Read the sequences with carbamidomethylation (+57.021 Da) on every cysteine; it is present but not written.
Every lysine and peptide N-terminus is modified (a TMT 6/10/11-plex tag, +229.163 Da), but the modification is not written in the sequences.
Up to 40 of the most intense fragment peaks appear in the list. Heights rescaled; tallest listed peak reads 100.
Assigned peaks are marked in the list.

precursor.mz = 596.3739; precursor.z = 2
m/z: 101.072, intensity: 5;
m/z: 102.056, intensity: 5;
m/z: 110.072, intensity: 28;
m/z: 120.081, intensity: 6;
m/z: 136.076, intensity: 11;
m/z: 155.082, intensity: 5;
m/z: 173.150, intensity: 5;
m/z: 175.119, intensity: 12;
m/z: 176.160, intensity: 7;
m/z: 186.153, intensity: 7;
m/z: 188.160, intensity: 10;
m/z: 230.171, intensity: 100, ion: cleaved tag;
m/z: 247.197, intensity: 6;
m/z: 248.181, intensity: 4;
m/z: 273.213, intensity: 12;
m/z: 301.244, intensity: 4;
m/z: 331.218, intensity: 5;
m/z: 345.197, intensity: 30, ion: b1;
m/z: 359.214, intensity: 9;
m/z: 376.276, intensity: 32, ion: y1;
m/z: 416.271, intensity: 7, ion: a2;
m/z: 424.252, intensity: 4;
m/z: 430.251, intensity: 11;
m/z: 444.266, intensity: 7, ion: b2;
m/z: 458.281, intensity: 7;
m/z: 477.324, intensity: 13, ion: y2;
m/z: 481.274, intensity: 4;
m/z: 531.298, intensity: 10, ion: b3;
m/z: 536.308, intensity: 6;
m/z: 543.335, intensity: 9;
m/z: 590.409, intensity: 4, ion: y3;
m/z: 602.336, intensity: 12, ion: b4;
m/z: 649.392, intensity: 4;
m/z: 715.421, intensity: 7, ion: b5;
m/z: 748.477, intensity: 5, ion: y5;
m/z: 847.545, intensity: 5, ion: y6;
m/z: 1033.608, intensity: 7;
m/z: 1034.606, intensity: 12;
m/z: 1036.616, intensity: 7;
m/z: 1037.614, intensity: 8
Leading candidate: DVSALTK
Reliability: 99%
Chemical formula: C47[13C]8H96N10[15N]2O16
Theoretical neutral mass: 1190.7276 Da
Error: +4.7 ppm
Bond coverage: 6 of 6
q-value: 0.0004
Measured neutral mass: 1190.733 Da

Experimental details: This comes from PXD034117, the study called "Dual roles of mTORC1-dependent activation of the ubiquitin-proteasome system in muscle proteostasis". The origin of the sample is Mus musculus. Recorded for this sample: material: skeletal muscle. Protease used: trypsin. Acquired on Q Exactive HF.